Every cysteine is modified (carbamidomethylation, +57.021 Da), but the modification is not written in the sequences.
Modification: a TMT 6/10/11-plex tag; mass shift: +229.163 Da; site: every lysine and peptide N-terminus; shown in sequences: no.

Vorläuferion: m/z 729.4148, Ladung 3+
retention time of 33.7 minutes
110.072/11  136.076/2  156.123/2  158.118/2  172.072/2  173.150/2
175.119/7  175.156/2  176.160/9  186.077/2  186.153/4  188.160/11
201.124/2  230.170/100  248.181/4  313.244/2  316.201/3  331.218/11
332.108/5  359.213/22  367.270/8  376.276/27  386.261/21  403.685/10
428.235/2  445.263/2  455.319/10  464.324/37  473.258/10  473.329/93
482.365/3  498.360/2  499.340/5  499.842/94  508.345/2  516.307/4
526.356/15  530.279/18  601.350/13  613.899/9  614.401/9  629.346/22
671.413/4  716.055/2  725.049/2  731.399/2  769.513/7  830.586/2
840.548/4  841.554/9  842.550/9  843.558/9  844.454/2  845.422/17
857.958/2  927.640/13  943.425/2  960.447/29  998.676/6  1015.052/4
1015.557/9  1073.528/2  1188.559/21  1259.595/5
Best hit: ENGVTDDLDAPKPK (near certain, 99%)
Modified residues: only the fixed ones
Molecular formula: C87[13C]12H163N20[15N]3O31
Calculated monoisotopic mass: 2185.2199 Da
Precursor mass error: +1.2 ppm
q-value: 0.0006
Source protein: ATP-dependent RNA helicase DDX50 (Ddx50, Q99MJ9)
Location: 49-62
Organism: Mus musculus
Precursor neutral mass: 2185.223 Da
Interpreted peaks:
110.072/11 [unassigned]  136.076/2 [unassigned]  156.123/2 [unassigned]  158.118/2 [unassigned]  172.072/2 [internal NG]  173.150/2 [unassigned]
175.119/7 [unassigned]  175.156/2 [unassigned]  176.160/9 [unassigned]  186.077/2 [unassigned]  186.153/4 [unassigned]  188.160/11 [unassigned]
201.124/2 [internal VT]  230.170/100 [intact tag]  248.181/4 [unassigned]  313.244/2 [unassigned]  316.201/3 [unassigned]  331.218/11 [a1]
332.108/5 [internal TDD]  359.213/22 [b1]  367.270/8 [unassigned]  376.276/27 [y1]  386.261/21 [unassigned]  403.685/10 [unassigned]
428.235/2 [unassigned]  445.263/2 [a2]  455.319/10 [y2-H2O]  464.324/37 [y4++]  473.258/10 [b2]  473.329/93 [y2]
482.365/3 [unassigned]  498.360/2 [unassigned]  499.340/5 [unassigned]  499.842/94 [y5++]  508.345/2 [unassigned]  516.307/4 [unassigned]
526.356/15 [internal APK]  530.279/18 [b3]  601.350/13 [a4]  613.899/9 [y7++]  614.401/9 [y7++ iso1]  629.346/22 [b4]
671.413/4 [y8++]  716.055/2 [unassigned]  725.049/2 [unassigned]  731.399/2 [unassigned]  769.513/7 [unassigned]  830.586/2 [y3]
840.548/4 [unassigned]  841.554/9 [unassigned]  842.550/9 [unassigned]  843.558/9 [unassigned]  844.454/2 [unassigned]  845.422/17 [b6]
857.958/2 [unassigned]  927.640/13 [y4]  943.425/2 [b7-NH3]  960.447/29 [b7]  998.676/6 [y5]  1015.052/4 [unassigned]
1015.557/9 [unassigned]  1073.528/2 [b8]  1188.559/21 [b9]  1259.595/5 [b10]

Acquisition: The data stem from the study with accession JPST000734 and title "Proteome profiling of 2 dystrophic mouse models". The sample was taken from Mus musculus. Muscle cryosections lysed in SDS, filter-aided digestion with trypsin, TMT10plex labelling, IPG-IEF pH 3.7-4.9 peptide fractionation; nanoLC C18 with DMSO/formic acid gradient, Q Exactive data-dependent top-5 HCD. The sample: strain: C57BL/6 background; material: tibialis anterior muscle; health: mixed: healthy and Duchenne muscular dystrophy models; time: 80 weeks of age; multiplexed genotypes: wild type, mdx, mdx52 (3 mice each); fraction: IEF fraction 32. Protease used: trypsin. The mass spectrometer used was Q Exactive, with HCD as the fragmentation method.